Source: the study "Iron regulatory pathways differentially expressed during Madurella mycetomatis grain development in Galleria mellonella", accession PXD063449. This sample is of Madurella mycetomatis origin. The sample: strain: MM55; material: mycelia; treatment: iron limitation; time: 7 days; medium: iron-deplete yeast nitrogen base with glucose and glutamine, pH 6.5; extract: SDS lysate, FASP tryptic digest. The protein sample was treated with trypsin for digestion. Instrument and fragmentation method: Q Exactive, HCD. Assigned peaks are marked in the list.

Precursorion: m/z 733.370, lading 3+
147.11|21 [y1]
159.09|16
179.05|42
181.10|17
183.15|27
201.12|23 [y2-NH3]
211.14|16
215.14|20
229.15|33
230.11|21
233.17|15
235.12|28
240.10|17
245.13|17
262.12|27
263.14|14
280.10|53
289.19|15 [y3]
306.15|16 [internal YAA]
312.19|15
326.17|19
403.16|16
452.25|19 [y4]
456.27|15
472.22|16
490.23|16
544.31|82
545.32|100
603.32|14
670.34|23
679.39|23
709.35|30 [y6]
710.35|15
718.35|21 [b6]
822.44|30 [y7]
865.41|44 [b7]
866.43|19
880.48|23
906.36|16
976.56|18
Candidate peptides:
  KLEEMSFPTEALIEQYAAK (90%)
Chemical formula: C99H156N22O32S | Calculated mass: 2197.0977 Da | From protein: Pyruvate dehydrogenase E1 component subunit beta (MMYC01_206858, A0A175W190) | Location: 355-373 | Observed mass: 2197.088 Da | Specificity: one end was not made by the enzyme